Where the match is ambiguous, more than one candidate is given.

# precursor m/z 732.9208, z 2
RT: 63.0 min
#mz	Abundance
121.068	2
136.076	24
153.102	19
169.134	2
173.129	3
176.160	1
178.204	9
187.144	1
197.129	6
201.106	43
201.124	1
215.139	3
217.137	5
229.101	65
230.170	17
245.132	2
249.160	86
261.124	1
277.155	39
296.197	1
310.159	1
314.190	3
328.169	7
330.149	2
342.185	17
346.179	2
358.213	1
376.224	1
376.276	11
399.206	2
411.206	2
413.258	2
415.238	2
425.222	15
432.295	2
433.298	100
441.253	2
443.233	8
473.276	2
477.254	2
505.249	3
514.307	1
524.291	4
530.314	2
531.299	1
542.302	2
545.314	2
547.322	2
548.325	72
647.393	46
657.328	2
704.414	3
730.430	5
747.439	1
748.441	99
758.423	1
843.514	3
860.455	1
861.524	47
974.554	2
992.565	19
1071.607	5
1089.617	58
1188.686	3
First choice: YIVPMITVDGK(+229.16)
Reliability: 99%
PTMs: a TMT 6/10/11-plex tag on K11; Theoretical neutral mass: 1463.8261 Da; Precursor error: +0.7 ppm; Explained intensity: 91%; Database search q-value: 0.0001; From protein: Aldo-keto reductase family 1 member A1 (Akr1a1, Q9JII6); Residues: 298-308; Protein's organism: Mus musculus; Measured neutral mass: 1463.827 Da; Residues whose order the peaks leave open: Y1-I2
Peak identities: 136.076: imm(Y); 169.134: int(VP-CO); 173.129: int(TV-CO); 187.144: int(IT-CO); 197.129: int(VP); 201.106: int(PM-CO); 201.124: int(TV); 215.139: int(IT); 217.137: int(MI-CO); 229.101: int(PM); 230.170: intact tag; 245.132: int(MI); 249.160: a2; 277.155: b2; 328.169: int(VPM); 342.185: int(PMI); 346.179: int(MIT); 358.213: b3-H2O; 376.224: b3; 376.276: y1; 433.298: y2; 441.253: int(IVPM); 443.233: int(PMIT); 473.276: b4; 530.314: y3-H2O; 531.299: y3-NH3; 542.302: int(PMITV); 545.314: y8++; 548.325: y3; 647.393: y4; 657.328: int(PMITVD); 730.430: y5-H2O; 748.441: y5; 843.514: y6-H2O; 861.524: y6; 974.554: y7-H2O; 992.565: y7; 1071.607: y8-H2O; 1089.617: y8; 1188.686: y9

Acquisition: Taxonomy: Mus musculus. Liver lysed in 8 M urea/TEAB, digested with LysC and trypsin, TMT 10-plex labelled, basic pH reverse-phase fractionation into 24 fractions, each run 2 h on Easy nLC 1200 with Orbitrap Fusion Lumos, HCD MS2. Sample details: run type: fraction series; material: liver; genotype: Hlcs floxed; time: 24 h fasted; tmt mix: eGFP-injected control and iCre-injected Hlcs liver knockout; fraction: 6. Protease: trypsin. Spectra from Orbitrap Fusion Lumos, fragmentation method HCD.